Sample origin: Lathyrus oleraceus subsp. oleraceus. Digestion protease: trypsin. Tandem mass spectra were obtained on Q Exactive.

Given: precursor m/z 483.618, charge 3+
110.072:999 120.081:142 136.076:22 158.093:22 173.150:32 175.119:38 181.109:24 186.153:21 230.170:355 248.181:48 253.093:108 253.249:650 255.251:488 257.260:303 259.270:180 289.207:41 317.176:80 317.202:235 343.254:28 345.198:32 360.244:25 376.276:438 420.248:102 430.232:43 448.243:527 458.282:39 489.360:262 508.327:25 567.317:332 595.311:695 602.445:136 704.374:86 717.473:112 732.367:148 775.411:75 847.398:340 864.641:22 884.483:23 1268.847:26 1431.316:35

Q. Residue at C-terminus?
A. Lysine (K).

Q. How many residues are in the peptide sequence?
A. It has 8 residues.

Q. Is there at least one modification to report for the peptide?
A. Yes. What should be reported: a TMT 6/10/11-plex tag on the N-terminus and a TMT 6/10/11-plex tag on K8.

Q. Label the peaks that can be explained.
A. 376.276 -> y1+ +K[+229.1629] | 489.360 -> y2+ +L | 602.445 -> y3+ +L | 717.473 -> y4+ +D | 317.202 -> b1+ +[+229.1629]-S | 448.243 -> b2+ +M | 595.311 -> b3+ +F | 732.367 -> b4+ +H | 847.398 -> b5+ +D | 430.232 -> b2-H2O+ | 289.207 -> a1+ | 420.248 -> a2+ | 567.317 -> a3+ | 704.374 -> a4+ | 253.093 -> int. HD | 110.072 -> imm(H) | 120.081 -> imm(F) | 230.170 -> cleaved tag

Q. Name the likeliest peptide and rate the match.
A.
  [+229.1629]-SMFHDLLK[+229.1629] (firm)